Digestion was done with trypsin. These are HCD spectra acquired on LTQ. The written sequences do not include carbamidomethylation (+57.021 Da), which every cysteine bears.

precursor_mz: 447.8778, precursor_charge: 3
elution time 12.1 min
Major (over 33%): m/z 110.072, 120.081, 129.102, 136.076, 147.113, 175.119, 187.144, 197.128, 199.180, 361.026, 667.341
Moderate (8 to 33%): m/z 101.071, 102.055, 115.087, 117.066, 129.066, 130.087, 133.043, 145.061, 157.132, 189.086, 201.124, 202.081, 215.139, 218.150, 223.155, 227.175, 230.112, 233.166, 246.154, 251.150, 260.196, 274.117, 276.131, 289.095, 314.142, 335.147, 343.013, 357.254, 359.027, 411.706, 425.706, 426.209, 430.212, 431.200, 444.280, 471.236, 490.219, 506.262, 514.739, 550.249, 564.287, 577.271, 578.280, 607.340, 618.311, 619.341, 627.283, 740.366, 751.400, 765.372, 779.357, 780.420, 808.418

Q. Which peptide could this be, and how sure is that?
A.
* ELACQIHDEAR (near certain)

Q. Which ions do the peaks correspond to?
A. 101.071 [Imm-Q] | 102.055 [a1] | 110.072 [Imm-H] | 133.043 [Imm-C(cam)] | 175.119 [y1] | 215.139 [a2] | 246.154 [y2] | 314.142 [y5(2+)] | 425.706 [y7-H2O(2+)] | 426.209 [y7-NH3(2+)] | 490.219 [y4] | 514.739 [y8(2+)] | 550.249 [y9(2+)] | 627.283 [y5] | 740.366 [y6]

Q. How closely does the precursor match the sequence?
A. Calculation gives m/z 447.8787, hence an error of -2.0 ppm.

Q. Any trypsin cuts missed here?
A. No missed sites.

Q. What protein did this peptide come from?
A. DEAD-box ATP-dependent RNA helicase 52 (RH52, Q9M2F9), residues 235 to 245.